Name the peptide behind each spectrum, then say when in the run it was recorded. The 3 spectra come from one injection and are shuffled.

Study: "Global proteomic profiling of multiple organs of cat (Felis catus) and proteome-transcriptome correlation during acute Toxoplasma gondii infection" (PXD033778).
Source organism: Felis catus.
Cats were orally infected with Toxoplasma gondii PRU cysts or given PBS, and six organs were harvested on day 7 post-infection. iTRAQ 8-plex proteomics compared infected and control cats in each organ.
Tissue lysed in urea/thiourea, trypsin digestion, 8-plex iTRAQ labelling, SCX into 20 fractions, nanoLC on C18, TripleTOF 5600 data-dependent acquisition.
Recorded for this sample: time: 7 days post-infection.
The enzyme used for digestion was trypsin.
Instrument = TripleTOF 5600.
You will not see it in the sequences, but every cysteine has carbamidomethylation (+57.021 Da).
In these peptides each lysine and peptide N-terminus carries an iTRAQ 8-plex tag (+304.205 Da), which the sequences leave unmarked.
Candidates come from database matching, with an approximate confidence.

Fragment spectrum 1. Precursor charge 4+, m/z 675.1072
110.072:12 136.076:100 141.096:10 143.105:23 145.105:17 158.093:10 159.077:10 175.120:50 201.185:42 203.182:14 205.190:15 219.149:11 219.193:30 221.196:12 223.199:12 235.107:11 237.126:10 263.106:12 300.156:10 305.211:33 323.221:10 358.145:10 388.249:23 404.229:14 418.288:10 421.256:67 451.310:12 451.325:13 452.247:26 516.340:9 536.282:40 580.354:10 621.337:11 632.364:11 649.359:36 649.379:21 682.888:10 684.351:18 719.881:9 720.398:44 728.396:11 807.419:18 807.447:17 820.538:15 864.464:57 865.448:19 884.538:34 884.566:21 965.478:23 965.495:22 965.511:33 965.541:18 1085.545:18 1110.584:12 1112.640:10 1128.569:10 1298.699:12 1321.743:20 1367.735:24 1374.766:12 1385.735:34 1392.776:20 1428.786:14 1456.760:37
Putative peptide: M(ox)KPMEGSALYTGSALDFVR (90%) or MKPM(ox)EGSALYTGSALDFVR (5%)
Too few site-determining ions to place the modification firmly.
Interpreted peaks (top candidate):
- immonium Y, 136.076
- y_1-NH3, 158.093
- internal SA, 159.077
- y_1, 175.120
- internal ALD, 300.156
- whole tag, 305.211
- internal PME, 358.145
- y_7^2, 404.229
- y_3, 421.256
- b_1, 452.247
- y_4, 536.282
- b_5^2, 621.337
- y_5, 649.359
- b_8-H2O^2, 719.881
- y_6, 720.398
- y_7, 807.447
- y_8, 864.464
- b_2, 884.538
- y_9, 965.511
- b_4, 1112.640
- y_10, 1128.569
- b_6, 1298.699
- b_7-CH4SO, 1321.743
- b_7-H2O, 1367.735
- b_7, 1385.735
- b_8-CH4SO, 1392.776
- a_8, 1428.786
- b_8, 1456.760
RT (min): 38.7

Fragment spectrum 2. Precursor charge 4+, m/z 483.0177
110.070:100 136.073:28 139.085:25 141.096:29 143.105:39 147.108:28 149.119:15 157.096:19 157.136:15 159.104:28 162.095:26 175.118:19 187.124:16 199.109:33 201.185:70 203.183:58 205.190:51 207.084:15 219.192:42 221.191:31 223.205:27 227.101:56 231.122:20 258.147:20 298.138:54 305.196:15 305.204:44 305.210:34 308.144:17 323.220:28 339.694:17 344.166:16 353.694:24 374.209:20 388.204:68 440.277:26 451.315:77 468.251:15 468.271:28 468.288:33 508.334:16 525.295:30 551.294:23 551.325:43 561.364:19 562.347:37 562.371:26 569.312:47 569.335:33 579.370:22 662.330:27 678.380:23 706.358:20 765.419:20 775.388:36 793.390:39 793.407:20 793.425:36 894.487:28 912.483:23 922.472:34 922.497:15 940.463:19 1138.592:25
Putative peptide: YTHSFPEALQK (99%)
Interpreted peaks:
- immonium H, 110.070
- immonium Y, 136.073
- internal PEA, 298.138
- whole tag, 305.210
- b_3^2, 353.694
- b_4-H2O^2, 388.204
- a_1, 440.277
- y_1, 451.315
- b_1, 468.271
- y_2-H2O, 561.364
- y_2-NH3, 562.347
- b_2, 569.312
- y_2, 579.370
- a_3, 678.380
- b_4-H2O, 775.388
- b_4, 793.407
- a_5, 912.483
- b_5-H2O, 922.472
- b_5, 940.463
RT (min): 29.1

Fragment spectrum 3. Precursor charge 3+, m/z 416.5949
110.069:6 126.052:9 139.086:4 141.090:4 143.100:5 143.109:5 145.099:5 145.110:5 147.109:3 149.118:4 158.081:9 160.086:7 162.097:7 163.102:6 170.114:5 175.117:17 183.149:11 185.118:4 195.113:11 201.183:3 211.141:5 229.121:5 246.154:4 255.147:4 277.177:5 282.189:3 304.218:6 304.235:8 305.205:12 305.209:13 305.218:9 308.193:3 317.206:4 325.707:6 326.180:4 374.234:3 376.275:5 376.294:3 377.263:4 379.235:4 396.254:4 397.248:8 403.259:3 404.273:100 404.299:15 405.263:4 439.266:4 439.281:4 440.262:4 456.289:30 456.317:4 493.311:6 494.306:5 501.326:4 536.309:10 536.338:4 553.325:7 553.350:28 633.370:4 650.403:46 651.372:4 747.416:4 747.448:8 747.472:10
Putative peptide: VPPPPPIAR (99%)
Interpreted peaks:
- y_1, 175.117
- internal PI-CO, 183.149
- internal PP, 195.113
- internal PI, 211.141
- y_2, 246.154
- y_5^2, 277.177
- whole tag, 305.209
- y_6^2, 325.707
- y_7^2, 374.234
- internal PPIA, 379.235
- b_1, 404.273
- y_4-NH3, 439.266
- y_4, 456.289
- b_2, 501.326
- y_5-NH3, 536.309
- y_5, 553.350
- y_6-NH3, 633.370
- y_6, 650.403
- y_7, 747.448
RT (min): 25.2